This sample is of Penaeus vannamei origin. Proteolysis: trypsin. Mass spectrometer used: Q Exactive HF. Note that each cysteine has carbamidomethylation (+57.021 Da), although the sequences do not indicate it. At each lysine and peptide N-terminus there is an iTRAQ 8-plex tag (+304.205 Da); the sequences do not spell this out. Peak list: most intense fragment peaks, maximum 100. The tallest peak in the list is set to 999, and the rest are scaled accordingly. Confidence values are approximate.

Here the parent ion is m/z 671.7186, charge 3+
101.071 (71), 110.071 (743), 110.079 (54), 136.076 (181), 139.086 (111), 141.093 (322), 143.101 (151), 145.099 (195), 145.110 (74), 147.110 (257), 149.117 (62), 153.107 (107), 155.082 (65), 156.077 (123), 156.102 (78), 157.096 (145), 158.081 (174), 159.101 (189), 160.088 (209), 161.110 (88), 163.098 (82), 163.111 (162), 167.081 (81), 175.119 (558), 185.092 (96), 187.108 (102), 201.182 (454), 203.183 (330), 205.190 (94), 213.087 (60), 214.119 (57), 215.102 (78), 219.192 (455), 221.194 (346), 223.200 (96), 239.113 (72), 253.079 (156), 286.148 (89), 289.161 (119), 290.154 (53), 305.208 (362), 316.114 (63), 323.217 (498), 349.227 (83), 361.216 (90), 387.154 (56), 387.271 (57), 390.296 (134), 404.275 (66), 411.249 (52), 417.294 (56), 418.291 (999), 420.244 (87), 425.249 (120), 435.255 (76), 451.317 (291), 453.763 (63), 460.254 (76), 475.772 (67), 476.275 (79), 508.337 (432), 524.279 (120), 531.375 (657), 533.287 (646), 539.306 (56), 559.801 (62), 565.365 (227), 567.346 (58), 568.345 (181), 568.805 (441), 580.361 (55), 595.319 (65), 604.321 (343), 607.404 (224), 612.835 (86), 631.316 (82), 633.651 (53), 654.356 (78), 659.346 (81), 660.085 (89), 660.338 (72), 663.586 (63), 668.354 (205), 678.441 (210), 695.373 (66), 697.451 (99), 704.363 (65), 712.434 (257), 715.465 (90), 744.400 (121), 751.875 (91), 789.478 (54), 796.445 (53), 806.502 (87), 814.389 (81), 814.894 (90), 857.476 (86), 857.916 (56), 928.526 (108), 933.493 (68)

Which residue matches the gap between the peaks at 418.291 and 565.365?
Peak-to-peak difference 147.074; matches phenylalanine (F), residue mass 147.068.

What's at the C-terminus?
Residue: lysine (K).

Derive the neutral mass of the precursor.
2012.134 Da, i.e. (m/z − 1.00728) × 3.

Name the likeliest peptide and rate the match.
IFFHTDAAQAVGK
Posterior probability: 99%

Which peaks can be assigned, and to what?
m/z 101.071: imm Q
m/z 110.071: imm H
m/z 390.296: a1
m/z 418.291: b1
m/z 425.249: b4++
m/z 451.317: y1
m/z 475.772: b5++
m/z 476.275: b5++ isotope
m/z 508.337: y2
m/z 524.279: b6-H2O++
m/z 533.287: b6++
m/z 559.801: b7-H2O++
m/z 565.365: b2
m/z 568.805: b7++
m/z 595.319: b8-H2O++
m/z 604.321: b8++
m/z 607.404: y3
m/z 659.346: b9-H2O++
m/z 668.354: b9++
m/z 678.441: y4
m/z 712.434: b3
m/z 744.400: b11-H2O++
m/z 789.478: y5-NH3
m/z 806.502: y5

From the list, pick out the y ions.
y1, y2, y3, y4 and y5.

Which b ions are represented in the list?
b1, b2, b3, b4, b5, b6, b7, b8 and b9.